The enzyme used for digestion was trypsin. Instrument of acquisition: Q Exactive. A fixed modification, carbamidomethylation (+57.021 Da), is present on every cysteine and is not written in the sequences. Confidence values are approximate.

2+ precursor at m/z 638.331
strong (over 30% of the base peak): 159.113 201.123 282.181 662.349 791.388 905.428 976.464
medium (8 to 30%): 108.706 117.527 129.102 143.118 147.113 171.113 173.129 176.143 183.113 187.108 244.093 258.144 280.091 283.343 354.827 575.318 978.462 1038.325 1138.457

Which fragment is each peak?
y1-H2O at 129.102; int(VA-CO) at 143.118; y1 at 147.113; int(SV-CO) at 159.113; int(VA) at 171.113; a2 at 173.129; b2-H2O at 183.113; int(SV) at 187.108; b2 at 201.123; int(NE) at 244.093; int(SVA) at 258.144; b3-H2O at 282.181; y5 at 575.318; y6 at 662.349; y7 at 791.388; y8 at 905.428; y9 at 976.464

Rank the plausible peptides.
- ISVANESSQNVK (confidence 0.99)